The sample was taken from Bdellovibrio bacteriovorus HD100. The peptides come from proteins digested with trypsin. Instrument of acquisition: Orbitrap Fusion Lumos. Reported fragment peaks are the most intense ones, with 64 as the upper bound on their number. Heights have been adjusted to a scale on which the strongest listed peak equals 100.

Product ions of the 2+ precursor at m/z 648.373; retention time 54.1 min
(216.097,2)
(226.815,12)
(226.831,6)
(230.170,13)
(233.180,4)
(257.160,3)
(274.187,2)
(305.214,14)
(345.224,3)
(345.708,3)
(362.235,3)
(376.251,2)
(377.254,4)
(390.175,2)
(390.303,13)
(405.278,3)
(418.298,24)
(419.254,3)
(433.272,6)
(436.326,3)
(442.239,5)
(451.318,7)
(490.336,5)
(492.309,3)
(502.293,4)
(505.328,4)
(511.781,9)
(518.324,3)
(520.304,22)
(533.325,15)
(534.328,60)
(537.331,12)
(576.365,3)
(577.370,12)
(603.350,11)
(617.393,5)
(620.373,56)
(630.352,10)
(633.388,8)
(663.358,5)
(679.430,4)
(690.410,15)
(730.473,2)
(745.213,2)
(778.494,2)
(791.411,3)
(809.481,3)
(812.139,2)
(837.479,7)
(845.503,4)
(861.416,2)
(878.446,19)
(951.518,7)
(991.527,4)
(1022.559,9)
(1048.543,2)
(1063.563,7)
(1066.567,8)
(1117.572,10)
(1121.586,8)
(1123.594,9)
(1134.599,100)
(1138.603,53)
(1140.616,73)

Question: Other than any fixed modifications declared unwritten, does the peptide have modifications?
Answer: Yes. Mods: a TMTpro tag on the N-terminus.

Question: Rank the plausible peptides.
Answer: [+304.2071]-ISQGFNAVR
Reliability: very strong, 99%

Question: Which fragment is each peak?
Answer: b1 at 418.298 | y8 at 878.446 | b4 at 690.410 | cleaved tag at 305.214 | a1 at 390.303 | b7 at 1022.559 | b3 at 633.388 | b6 at 951.518 | b5 at 837.479 | y4-NH3 at 442.239 | y6 at 663.358 | b2 at 505.328 | y2-NH3 at 257.160 | y3 at 345.224 | y7 at 791.411 | a5 at 809.481 | y8-NH3 at 861.416 | y2 at 274.187

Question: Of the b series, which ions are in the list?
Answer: b1, b2, b3, b4, b5, b6 and b7.